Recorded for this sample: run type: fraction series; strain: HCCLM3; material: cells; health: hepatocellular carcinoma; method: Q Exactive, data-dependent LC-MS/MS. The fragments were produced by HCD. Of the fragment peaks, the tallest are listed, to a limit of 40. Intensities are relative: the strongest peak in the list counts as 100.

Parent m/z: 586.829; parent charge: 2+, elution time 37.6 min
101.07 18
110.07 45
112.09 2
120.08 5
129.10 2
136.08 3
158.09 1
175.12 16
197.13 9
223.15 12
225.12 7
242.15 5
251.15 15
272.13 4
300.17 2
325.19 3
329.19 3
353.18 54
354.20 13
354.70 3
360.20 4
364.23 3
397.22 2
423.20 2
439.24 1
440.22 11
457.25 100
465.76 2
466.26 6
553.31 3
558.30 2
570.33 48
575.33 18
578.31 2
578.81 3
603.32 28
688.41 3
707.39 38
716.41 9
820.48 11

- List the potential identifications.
  [Gln->pyro-Glu]-QLQLHLPANR
Match confidence: almost certain, 99%

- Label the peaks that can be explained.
  101.07  immonium Q
110.07  immonium H
112.09  immonium R-NH3
158.09  y1-NH3
175.12  y1
197.13  a2
223.15  internal LH-CO
225.12  b2
242.15  internal LQ
251.15  internal LH
272.13  y2-NH3
325.19  a3
353.18  b3
360.20  y3
364.23  internal LHL
439.24  y4-H2O
440.22  y4-NH3
457.25  y4
466.26  b4
553.31  y5-NH3
570.33  y5
575.33  a5
578.31  precursor-NH3^2
603.32  b5
688.41  a6
707.39  y6
716.41  b6
820.48  y7

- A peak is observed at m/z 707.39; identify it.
  m/z 707.39 corresponds to y6, i.e. the last 6 residues (HLPANR), charge 1+.

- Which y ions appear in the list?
  y1, y3, y4, y5, y6 and y7.

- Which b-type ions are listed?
  b2, b3, b4, b5 and b6.

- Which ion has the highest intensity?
  You are looking at y4 at m/z 457.25, which corresponds to the last 4 residues (PANR), charge 1+.